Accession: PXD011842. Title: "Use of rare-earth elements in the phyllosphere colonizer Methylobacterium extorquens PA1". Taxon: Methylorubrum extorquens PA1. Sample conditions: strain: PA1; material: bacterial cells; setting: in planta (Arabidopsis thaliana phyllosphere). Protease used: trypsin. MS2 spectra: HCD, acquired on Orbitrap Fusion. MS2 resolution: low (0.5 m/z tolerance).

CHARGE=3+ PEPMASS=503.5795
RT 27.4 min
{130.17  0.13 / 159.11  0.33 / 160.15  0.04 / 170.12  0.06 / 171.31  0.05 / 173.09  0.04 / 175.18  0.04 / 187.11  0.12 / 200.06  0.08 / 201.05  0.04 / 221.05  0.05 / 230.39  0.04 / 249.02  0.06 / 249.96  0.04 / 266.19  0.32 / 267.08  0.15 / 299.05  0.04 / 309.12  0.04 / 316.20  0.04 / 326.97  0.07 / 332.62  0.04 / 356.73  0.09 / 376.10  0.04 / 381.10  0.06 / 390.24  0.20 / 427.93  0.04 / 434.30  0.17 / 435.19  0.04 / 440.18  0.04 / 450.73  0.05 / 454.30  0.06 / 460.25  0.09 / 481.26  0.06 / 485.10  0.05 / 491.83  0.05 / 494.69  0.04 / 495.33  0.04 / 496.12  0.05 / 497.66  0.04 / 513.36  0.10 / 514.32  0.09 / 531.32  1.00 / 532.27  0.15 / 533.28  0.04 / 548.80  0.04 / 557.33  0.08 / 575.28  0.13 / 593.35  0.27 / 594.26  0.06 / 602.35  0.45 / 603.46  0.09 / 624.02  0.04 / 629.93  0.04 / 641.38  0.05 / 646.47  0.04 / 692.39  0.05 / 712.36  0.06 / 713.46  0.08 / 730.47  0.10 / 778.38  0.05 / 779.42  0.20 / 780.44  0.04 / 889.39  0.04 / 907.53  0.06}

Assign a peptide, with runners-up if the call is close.
EHPGTAWQAPTSRA
Probability correct: 0.99
Alternative assignments: -

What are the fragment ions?
imm W = 159.11 | y5++ = 266.19 | y3-NH3 = 316.20 | y7-H2O++ = 356.73 | b7++ = 390.24 | y4 = 434.30 | y4 isotope = 435.19 | b8++ = 454.30 | y5-H2O = 513.36 | y5 = 531.32 | y5 isotope = 532.27 | b6-H2O = 575.28 | b6 = 593.35 | b6 isotope = 594.26 | y6 = 602.35 | y6 isotope = 603.46 | y7-NH3 = 713.46 | y7 = 730.47 | b7 = 779.42 | b7 isotope = 780.44 | b8 = 907.53

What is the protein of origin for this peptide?
Uncharacterized protein (BK022_03240, A0A1S1PB00), residues 66 to 79.

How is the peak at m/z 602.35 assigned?
It is y6 at m/z 602.35: the last 6 residues (APTSRA), charge 1+.

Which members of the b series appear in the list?
b6, b7 and b8.

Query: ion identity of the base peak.
The annotation at m/z 531.32 is y5, which stands for the last 5 residues (PTSRA), charge 1+.